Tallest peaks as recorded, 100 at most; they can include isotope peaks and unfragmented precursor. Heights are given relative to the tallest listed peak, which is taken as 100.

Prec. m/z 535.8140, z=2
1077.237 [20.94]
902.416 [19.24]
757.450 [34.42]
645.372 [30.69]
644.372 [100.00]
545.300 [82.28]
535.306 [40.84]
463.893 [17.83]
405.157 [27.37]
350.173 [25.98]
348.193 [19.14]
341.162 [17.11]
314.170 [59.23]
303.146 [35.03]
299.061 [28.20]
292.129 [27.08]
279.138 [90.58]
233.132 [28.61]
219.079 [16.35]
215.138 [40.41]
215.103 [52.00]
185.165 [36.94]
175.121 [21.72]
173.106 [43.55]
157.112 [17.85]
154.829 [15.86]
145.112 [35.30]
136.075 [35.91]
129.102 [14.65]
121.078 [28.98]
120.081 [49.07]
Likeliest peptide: VDVIVGIEAR (confident)
PTMs: none; Chemical formula: C47H83N13O15; Theoretical neutral mass: 1069.6132 Da; Mass error: +0.3 ppm; Intensity explained: 34%; Bonds covered: 5 of 9; From protein: adenine phosphoribosyltransferase (LOC112285734, Q45RT2); Organism: Physcomitrium patens; Measured neutral mass: 1069.613 Da; Order not shown by the fragments: V1-D2, G6-A9
Peak annotations: y1 at 175.121, y5 at 545.300, y6 at 644.372, y7 at 757.450, b2 at 215.103, b3 at 314.170, y6 isotope at 645.372

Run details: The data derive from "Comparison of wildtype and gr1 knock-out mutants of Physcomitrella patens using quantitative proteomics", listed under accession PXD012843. The sample derives from Physcomitrium patens. Conditions of this sample: material: protonema; treatment: low light; mixed genotypes: wild type background (plastid roGFP2 sensor line) and gr1 knockout. The protein sample was treated with trypsin for digestion. Spectra were acquired by HCD fragmentation; the instrument was Q Exactive.